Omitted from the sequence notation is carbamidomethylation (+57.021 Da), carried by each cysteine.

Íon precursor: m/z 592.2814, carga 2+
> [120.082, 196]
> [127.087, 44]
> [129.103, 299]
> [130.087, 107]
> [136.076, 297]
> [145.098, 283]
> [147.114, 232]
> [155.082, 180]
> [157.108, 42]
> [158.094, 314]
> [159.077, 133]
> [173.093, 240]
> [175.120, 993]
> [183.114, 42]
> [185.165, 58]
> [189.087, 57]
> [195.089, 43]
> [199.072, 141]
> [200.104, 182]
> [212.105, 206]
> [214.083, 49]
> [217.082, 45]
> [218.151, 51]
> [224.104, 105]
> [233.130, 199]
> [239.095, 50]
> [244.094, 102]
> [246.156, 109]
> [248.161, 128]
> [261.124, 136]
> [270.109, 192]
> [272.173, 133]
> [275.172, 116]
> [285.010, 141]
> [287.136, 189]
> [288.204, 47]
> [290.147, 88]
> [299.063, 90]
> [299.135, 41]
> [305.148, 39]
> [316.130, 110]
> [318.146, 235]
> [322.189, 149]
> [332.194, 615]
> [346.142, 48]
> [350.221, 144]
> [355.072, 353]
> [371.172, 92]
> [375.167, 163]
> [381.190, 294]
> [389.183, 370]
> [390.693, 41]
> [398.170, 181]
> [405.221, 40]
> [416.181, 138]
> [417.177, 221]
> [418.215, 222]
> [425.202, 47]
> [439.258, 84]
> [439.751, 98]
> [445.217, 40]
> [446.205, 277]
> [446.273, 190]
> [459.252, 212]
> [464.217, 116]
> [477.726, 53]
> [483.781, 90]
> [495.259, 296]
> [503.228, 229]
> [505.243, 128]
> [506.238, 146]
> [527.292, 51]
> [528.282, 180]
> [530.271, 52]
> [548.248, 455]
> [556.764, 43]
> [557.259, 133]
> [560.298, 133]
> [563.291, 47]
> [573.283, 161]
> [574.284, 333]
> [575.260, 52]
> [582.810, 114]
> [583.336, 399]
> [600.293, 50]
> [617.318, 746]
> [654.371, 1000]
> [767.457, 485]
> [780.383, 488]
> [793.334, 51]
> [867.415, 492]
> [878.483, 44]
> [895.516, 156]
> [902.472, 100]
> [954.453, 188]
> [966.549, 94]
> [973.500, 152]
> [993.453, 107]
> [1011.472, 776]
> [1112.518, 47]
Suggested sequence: ATGSSYGTHFR - near certain
Molecular formula: C51H74N16O17 | Monoisotopic mass: 1182.5418 Da | Precursor mass error: +5.5 ppm | Cleavages seen: 10 of 10 | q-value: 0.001 | Measured neutral mass: 1182.548 Da | Specificity: one end was not made by the enzyme
Fragment ions:
- Imm-F, 120.082
- Imm-Y, 136.076
- a2, 145.098
- b2-H2O, 155.082
- y1-H2O, 157.108
- y1-NH3, 158.094
- b2, 173.093
- y1, 175.120
- b3-H2O, 212.105
- b4-H2O, 299.135
- y2, 322.189
- y6++, 390.693
- y7-H2O++, 425.202
- y3, 459.252
- y8++, 477.726
- y9++, 506.238
- y10-NH3++, 548.248
- y10++, 556.764
- y4, 560.298
- y5-NH3, 600.293
- y5, 617.318
- y6, 780.383
- y7, 867.415
- y8, 954.453
- y9-H2O, 993.453
- y9, 1011.472
- y10, 1112.518

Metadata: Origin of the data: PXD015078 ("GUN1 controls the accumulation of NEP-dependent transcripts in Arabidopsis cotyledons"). This one is from Arabidopsis thaliana. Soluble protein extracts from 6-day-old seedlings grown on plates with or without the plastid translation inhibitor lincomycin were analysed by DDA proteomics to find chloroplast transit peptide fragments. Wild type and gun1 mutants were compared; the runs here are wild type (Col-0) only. The sample: strain: Col-0; genotype: wild type; material: seedlings (cotyledons); treatment: lincomycin; time: 6 days after sowing; extract: soluble protein fraction. The protein sample was treated with trypsin for digestion. Recorded on Q Exactive.